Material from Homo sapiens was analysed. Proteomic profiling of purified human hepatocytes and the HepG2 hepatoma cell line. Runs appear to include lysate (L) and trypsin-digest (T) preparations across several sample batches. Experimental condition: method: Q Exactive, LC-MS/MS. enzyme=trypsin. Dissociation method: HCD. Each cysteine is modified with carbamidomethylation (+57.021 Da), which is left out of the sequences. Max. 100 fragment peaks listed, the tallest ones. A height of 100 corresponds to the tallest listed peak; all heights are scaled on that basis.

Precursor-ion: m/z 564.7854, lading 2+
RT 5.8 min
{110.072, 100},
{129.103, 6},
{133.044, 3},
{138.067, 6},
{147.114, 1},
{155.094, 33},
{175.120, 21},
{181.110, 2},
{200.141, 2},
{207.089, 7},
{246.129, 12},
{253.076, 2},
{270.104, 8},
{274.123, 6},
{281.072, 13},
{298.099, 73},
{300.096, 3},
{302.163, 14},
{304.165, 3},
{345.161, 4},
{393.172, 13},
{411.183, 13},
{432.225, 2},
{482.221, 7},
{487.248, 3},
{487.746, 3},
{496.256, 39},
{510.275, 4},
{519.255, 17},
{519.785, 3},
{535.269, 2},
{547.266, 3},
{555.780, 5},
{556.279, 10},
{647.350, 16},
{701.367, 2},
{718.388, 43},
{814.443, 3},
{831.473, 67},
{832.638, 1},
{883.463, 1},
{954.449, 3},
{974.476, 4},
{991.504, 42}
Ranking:
  HCIAKSQER | high, 99%
Monoisotopic mass: 1127.5506 Da
Mass error: +5.0 ppm
Organism: Homo sapiens
Ion assignments: 110.072: imm H; 133.044: imm C(cam); 175.120: y1+; 200.141: internal-AK; 246.129: internal-CI-CO; 270.104: a2+; 274.123: internal-CI; 298.099: b2+; 304.165: y2+; 345.161: internal-CIA; 393.172: b3-H2O+; 411.183: b3+; 432.225: y3+; 482.221: b4+; 487.248: y8-H2O++; 487.746: y8-NH3++; 496.256: y8++; 519.255: y4+; 555.780: precursor-H2O++; 647.350: y5+; 701.367: y6-NH3+; 718.388: y6+; 814.443: y7-NH3+; 831.473: y7+; 954.449: b8+; 974.476: y8-NH3+; 991.504: y8+